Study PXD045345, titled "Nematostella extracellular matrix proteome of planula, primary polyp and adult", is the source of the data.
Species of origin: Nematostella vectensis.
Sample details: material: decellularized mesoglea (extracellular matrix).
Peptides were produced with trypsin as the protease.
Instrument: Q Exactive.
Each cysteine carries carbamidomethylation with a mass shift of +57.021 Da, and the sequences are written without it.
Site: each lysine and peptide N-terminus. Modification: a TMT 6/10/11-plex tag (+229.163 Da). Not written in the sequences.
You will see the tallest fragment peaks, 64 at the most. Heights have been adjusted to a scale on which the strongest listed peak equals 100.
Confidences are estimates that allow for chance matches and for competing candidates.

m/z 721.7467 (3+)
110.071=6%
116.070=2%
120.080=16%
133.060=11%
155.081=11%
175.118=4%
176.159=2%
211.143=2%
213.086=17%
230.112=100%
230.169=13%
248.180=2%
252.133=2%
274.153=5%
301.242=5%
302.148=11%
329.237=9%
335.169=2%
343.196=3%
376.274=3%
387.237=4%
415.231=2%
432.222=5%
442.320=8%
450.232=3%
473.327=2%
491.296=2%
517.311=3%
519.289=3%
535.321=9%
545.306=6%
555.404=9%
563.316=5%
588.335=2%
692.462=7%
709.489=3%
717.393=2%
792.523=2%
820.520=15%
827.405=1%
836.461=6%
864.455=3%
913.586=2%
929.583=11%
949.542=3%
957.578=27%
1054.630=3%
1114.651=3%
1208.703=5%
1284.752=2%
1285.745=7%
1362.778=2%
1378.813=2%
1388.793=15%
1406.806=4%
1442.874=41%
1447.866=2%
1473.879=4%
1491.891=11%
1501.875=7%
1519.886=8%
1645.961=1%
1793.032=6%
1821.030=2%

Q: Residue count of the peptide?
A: The peptide has 18 residues.

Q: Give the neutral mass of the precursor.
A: Neutral mass = 3 × (m/z − 1.00728) = 2162.218 Da.

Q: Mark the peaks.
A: y2 = 230.112, b6 = 957.578, y2-NH3 = 213.086, Imm-F = 120.080, b5 = 820.520, b11-H2O = 1388.793, intact tag = 230.169, internal PG = 155.081, a6 = 929.583, a12 = 1491.891, internal PGF = 302.148, y1 = 133.060, b1 = 329.237, b3 = 555.404, b12 = 1519.886, b2 = 442.320, b12-H2O = 1501.875, b4 = 692.462, a15 = 1793.032, Imm-H = 110.071, internal PPGPTI = 563.316, b9 = 1208.703, a1 = 301.242, b11 = 1406.806, b7 = 1054.630, y3 = 343.196, internal PPGPT = 450.232, b15 = 1821.030, internal IPGF = 415.231, internal PPG = 252.133, a11 = 1378.813, a5 = 792.523, internal IP = 211.143

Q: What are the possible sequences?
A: VILHQHPPGPTIPGFLPN
Estimated confidence: secure